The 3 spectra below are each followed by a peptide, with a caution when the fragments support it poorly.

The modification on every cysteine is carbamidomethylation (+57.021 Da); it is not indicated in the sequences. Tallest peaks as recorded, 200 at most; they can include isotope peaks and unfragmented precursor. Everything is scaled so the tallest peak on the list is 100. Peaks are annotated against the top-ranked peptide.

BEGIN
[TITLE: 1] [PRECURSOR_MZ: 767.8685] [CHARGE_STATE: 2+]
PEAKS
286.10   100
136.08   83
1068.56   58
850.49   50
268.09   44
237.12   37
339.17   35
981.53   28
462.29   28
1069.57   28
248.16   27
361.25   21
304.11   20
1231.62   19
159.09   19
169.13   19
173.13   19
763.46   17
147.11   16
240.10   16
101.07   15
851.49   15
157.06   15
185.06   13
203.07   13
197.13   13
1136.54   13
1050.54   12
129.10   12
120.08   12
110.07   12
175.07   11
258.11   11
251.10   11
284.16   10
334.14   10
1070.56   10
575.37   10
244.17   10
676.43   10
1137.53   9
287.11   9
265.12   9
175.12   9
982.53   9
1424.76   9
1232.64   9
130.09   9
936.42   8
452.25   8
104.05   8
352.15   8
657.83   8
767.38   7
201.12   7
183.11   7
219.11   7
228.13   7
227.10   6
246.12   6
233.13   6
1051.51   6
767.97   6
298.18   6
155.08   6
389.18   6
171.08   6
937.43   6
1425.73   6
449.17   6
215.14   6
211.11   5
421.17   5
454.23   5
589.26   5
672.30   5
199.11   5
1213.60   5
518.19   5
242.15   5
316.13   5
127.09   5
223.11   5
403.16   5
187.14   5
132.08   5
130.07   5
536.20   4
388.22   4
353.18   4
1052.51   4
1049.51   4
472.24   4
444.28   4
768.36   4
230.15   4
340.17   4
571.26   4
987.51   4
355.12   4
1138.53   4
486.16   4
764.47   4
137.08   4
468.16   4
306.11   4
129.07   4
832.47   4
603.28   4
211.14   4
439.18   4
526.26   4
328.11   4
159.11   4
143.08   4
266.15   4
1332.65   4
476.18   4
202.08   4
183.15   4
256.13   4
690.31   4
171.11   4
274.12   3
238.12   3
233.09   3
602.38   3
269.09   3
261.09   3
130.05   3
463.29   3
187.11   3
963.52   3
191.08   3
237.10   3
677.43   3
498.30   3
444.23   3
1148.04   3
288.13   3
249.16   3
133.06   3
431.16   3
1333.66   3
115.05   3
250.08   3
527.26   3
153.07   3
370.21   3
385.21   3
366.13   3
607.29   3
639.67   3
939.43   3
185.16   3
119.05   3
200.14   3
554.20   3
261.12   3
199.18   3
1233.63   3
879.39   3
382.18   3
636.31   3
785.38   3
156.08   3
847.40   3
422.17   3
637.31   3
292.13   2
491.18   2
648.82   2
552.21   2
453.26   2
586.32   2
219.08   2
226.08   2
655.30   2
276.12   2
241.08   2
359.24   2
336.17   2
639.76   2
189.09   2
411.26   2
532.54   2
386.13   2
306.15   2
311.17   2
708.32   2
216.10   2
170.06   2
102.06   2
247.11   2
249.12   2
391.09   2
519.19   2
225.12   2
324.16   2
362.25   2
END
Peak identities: no ion series assigned
Best hit: none found

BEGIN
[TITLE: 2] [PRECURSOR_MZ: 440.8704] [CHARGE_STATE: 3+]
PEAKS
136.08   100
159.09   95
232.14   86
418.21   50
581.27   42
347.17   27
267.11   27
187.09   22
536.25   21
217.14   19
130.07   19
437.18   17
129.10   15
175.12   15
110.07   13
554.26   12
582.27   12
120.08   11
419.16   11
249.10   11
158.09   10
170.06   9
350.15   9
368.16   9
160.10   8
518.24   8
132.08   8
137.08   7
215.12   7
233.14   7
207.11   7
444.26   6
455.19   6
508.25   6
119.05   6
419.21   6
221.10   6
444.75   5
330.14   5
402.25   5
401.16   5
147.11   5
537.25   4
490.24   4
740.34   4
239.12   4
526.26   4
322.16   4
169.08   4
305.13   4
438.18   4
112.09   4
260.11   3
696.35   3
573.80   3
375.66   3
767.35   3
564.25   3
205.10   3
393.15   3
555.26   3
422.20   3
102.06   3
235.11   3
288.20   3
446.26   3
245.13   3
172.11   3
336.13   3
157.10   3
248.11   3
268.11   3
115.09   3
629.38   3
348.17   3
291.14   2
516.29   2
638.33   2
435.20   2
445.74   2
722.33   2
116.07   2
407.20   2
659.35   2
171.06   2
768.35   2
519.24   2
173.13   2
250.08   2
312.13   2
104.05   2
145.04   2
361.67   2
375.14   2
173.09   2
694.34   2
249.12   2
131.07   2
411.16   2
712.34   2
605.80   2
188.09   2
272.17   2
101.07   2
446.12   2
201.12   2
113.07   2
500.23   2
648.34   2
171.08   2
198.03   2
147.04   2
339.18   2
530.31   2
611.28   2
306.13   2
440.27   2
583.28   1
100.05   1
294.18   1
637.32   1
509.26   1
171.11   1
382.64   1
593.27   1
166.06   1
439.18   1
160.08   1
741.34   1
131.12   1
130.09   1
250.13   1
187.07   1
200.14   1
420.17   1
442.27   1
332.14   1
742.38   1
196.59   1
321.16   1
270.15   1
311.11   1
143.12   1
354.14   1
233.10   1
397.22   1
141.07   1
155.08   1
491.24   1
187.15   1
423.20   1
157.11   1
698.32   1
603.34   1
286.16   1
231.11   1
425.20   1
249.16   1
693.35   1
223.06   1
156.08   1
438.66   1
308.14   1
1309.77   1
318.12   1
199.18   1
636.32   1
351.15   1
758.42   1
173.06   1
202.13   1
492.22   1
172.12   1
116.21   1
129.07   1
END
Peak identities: no ion series assigned
Best hit: unassigned

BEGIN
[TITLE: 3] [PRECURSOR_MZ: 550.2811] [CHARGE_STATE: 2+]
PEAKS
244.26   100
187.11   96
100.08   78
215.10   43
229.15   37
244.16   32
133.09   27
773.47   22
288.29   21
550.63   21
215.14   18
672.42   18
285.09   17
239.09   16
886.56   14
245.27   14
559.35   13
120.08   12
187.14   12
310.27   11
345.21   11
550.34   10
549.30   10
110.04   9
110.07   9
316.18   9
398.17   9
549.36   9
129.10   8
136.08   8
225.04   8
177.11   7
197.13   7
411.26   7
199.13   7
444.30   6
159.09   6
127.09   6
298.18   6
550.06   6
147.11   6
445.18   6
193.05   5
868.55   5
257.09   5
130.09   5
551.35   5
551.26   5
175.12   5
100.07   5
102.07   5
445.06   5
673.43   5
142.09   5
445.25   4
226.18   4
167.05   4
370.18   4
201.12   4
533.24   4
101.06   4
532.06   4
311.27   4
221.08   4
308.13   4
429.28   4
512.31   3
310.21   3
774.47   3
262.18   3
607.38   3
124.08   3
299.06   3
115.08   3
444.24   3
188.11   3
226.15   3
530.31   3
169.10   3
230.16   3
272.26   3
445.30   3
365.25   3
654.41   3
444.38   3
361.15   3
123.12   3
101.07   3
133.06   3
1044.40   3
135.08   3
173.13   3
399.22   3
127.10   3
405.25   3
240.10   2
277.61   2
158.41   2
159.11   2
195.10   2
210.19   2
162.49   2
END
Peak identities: no ion series assigned
Best hit: none found

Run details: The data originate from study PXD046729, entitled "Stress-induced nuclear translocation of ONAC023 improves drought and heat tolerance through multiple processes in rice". The sample comes from Oryza sativa. The study asks how the rice NAC transcription factor ONAC023 is moved into the nucleus under drought and heat stress. Anti-FLAG immunoprecipitation followed by mass spectrometry was done on seedlings of a line overexpressing FLAG-tagged ONAC023 and on wild-type seedlings, after drought or heat stress, in two repeats, to find interacting proteins. Sample details: strain: Zhonghua 11 (japonica); material: seedlings; extract: anti-FLAG immunoprecipitation, in-gel trypsin digest. The spectra were recorded on LTQ Orbitrap Velos. Fragment m/z values are accurate only to about 0.5.